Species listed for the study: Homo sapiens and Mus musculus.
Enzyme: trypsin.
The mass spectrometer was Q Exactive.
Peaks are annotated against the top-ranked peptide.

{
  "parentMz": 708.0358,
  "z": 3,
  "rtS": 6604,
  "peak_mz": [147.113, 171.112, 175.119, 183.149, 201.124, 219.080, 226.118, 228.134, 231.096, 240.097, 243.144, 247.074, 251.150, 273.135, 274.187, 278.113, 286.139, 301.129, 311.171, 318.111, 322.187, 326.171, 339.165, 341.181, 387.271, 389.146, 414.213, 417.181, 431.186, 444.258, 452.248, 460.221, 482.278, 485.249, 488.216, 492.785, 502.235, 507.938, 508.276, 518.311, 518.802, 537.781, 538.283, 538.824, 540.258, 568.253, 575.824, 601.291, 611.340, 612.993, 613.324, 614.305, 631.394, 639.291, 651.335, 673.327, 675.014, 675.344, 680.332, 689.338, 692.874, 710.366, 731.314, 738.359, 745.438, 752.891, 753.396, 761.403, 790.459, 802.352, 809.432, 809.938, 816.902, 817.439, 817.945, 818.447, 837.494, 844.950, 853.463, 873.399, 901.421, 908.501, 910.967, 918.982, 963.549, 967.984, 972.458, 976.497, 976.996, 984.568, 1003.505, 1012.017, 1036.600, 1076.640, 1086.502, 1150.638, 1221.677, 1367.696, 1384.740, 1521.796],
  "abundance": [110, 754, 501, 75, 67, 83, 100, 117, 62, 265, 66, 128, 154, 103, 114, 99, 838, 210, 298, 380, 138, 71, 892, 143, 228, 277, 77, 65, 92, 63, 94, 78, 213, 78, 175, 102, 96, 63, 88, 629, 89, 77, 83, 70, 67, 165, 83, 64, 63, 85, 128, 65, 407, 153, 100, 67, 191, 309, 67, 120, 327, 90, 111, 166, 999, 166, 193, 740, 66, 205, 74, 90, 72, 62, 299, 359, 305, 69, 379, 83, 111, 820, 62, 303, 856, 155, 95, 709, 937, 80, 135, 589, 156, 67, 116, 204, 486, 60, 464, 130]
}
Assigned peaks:
171.112,b2
175.119,y1
219.080,DM-CO internal
228.134,NI internal
243.144,NK internal
247.074,DM internal
251.150,LH internal
273.135,HY-CO internal
274.187,y2
278.113,YN internal
286.139,b3
301.129,HY internal
318.111,ADM internal
322.187,ALH internal
387.271,y3
389.146,ADMA internal
414.213,LHY internal
417.181,b4
460.221,a5
485.249,ALHY internal
488.216,b5
518.311,y4
518.802,y8²⁺
575.824,y9²⁺
611.340,y10²⁺
612.993,y15³⁺
613.324,y15³⁺ M+1
631.394,y5
651.335,y16³⁺
675.014,y17³⁺
675.344,y17³⁺ M+1
680.332,b12-H2O²⁺
689.338,b12²⁺
692.874,y11²⁺
710.366,a7
738.359,b7
745.438,y6
752.891,y12-NH3²⁺
753.396,y12-NH3²⁺ M+1
761.403,y12²⁺
809.432,y13-NH3²⁺
809.938,y13-NH3²⁺ M+1
817.945,y13²⁺
818.447,y13²⁺ M+1
844.950,y14-NH3²⁺
853.463,y14²⁺
901.421,b8
908.501,y7
918.982,y15²⁺
967.984,y16-NH3²⁺
972.458,b9
976.497,y16²⁺
976.996,y16²⁺ M+1
1003.505,y17-NH3²⁺
1012.017,y17²⁺
1036.600,y8
1086.502,b10
1150.638,y9
1221.677,y10
1384.740,y11
1521.796,y12
Peptide candidates:
  VADMALHYANKYNIMLVR	0.99
PTMs: none
Chemical formula: C95H152N26O25S2
Calculated monoisotopic mass: 2121.0863 Da
Bonds covered: 17 of 17
Precursor neutral mass: 2121.086 Da
Order not fixed by the main ion series: none